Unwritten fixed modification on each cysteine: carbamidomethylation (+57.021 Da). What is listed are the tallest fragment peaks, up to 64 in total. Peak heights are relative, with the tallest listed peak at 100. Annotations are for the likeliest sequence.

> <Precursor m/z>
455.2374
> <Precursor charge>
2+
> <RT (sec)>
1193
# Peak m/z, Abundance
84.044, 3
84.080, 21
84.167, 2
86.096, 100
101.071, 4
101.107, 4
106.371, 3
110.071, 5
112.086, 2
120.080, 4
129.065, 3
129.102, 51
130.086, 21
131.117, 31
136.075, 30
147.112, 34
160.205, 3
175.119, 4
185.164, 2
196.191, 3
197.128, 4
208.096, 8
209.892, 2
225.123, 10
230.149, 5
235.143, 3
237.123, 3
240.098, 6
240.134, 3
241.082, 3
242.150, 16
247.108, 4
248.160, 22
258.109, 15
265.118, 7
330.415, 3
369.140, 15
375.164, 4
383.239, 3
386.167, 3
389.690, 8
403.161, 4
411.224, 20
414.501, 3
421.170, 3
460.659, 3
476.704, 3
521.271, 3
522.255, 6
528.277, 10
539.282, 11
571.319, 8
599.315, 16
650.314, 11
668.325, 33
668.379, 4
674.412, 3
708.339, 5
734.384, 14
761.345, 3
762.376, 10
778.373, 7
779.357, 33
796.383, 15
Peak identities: 147.112 [y1]; 248.160 [y2]; 411.224 [y3]; 539.282 [y4]; 668.325 [y5]; 796.383 [y6]; 242.150 [b2]; 129.102 [y1-H2O]; 130.086 [y1-NH3]; 230.149 [y2-H2O]; 521.271 [y4-H2O]; 522.255 [y4-NH3]; 650.314 [y5-H2O]; 778.373 [y6-H2O]; 779.357 [y6-NH3]; 389.690 [y6-H2O(2+)]; 225.123 [b2-NH3]; 237.123 [internal YT-CO]; 240.098 [internal QE-H2O]; 247.108 [internal YT-H2O]; 258.109 [internal QE]; 265.118 [internal YT]; 386.167 [internal QEQ]; 403.161 [internal EQY-H2O]; 421.170 [internal EQY]; 84.044 [imm E-H2O]; 84.080 [imm K-NH3]; 86.096 [imm L/I]; 101.071 [imm Q]; 101.107 [imm K]; 136.075 [imm Y]
Plausible peptides:
1. LQEQYTK [near certain, 99%]
Precursor error: -0.1 ppm
Matched intensity: 73%
Bond coverage: 6 of 6
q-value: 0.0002
Neutral mass: 908.460 Da
Residues whose order the peaks leave open: none

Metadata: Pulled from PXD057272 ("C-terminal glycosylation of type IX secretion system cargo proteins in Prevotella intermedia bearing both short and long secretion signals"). The sample originates from Prevotella intermedia ATCC 25611 = DSM 20706. The proteins had been digested by trypsin. Measured on Orbitrap Fusion Lumos.